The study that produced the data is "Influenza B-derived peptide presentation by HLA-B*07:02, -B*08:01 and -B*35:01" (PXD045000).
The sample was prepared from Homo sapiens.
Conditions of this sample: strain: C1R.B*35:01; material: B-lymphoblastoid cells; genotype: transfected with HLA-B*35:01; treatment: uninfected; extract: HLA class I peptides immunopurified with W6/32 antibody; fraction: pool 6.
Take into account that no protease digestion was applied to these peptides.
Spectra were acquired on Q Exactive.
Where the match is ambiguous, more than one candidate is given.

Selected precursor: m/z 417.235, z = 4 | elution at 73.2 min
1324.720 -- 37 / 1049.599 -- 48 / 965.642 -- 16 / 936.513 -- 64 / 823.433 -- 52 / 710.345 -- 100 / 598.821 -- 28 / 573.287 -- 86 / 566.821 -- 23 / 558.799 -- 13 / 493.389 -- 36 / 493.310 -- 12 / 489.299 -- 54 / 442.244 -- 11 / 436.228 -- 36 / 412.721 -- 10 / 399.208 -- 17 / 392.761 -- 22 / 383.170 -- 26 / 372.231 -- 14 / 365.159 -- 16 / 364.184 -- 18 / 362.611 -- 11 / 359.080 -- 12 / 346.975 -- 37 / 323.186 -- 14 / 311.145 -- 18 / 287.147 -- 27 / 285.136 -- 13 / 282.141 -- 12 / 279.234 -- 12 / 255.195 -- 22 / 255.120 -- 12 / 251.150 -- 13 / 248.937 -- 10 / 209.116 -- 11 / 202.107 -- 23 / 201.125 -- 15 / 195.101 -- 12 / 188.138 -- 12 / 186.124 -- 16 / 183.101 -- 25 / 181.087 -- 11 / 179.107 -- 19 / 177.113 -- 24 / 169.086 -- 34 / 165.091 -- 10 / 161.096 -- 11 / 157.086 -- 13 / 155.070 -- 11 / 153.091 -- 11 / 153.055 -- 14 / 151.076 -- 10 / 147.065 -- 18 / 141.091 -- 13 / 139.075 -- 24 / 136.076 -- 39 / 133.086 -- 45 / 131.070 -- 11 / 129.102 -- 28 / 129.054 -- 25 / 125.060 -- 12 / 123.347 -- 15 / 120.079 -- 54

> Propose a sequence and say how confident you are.
NNLKM[+15.9949]LLLHHNRF
P(correct): 99%

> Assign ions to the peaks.
120.079 (imm(F)) | 287.147 (y4²⁺) | 412.721 (p-H2O⁴⁺) | 436.228 (y3) | 442.244 (y10³⁺) | 566.821 (y9-CH4SO²⁺) | 573.287 (y4) | 598.821 (y9²⁺) | 710.345 (y5) | 823.433 (y6) | 936.513 (y7) | 1049.599 (y8) | 1324.720 (y10)

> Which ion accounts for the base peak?
m/z 710.345 represents y5, namely the last 5 residues (HHNRF), charge 1+.

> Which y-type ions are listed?
y3, y4, y5, y6, y7, y8, y9 and y10.

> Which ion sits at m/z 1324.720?
It is y10 at m/z 1324.720: the last 10 residues (KMLLLHHNRF), charge 1+.

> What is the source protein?
Toll-like receptor 7 (TLR7, Q9NYK1), residues 773 to 785.